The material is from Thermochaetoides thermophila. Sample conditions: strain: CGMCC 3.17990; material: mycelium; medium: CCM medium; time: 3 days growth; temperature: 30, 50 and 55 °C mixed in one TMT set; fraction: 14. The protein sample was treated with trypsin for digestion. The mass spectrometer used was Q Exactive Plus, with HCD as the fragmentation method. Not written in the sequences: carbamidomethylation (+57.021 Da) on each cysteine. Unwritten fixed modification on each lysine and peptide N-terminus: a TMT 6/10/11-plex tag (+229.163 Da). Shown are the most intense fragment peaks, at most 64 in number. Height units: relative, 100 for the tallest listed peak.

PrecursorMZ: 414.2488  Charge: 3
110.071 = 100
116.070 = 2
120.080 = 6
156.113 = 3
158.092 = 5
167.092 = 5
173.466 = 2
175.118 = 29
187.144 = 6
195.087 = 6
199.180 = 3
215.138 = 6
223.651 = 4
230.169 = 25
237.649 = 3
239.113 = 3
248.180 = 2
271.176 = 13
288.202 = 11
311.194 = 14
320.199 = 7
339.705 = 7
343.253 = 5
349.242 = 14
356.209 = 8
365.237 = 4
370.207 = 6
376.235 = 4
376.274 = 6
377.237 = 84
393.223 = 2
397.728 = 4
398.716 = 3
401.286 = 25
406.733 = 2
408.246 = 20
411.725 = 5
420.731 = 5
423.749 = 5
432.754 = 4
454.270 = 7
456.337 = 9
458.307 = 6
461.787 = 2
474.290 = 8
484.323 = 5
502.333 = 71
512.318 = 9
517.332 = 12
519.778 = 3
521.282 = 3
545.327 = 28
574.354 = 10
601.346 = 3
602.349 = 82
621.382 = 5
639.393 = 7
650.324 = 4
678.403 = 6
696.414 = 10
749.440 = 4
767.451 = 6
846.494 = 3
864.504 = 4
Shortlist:
1. FPAGHTIIR, very high
Precursor error: -3.6 ppm | Intensity explained: 86% | Protein: cAMP-dependent protein kinase regulatory subunit (CTHT_0052350, G0SDM9) | Location: 285-293 | Measured neutral mass: 1239.725 Da | Order not shown by the fragments: none
Fragment matches: 110.071 imm(H) | 377.237 b1+ | 602.349 b4+ | 502.333 y4+ | 175.118 y1+ | 545.327 b3+ | 230.169 whole tag | 401.286 y3+ | 408.246 precursor-H2O+++ | 311.194 y5-H2O++ | 349.242 a1+ | 271.176 y2-NH3+ | 517.332 a3+ | 288.202 y2+ | 696.414 y6+ | 574.354 a4+ | 474.290 b2+ | 339.705 y6-H2O++ | 320.199 y5++ | 639.393 y5+ | 215.138 TI internal | 195.087 GH internal | 678.403 y6-H2O+ | 767.451 y7+ | 120.080 imm(F) | 187.144 TI-CO internal | 370.207 b5++ | 420.731 b6++ | 423.749 y8-H2O++ | 167.092 GH-CO internal | 158.092 y1-NH3+ | 411.725 b6-H2O++ | 621.382 y5-H2O+ | 484.323 y4-H2O+ | 864.504 y8+ | 432.754 y8++ | 749.440 y7-H2O+ | 239.113 HT internal | 846.494 y8-H2O+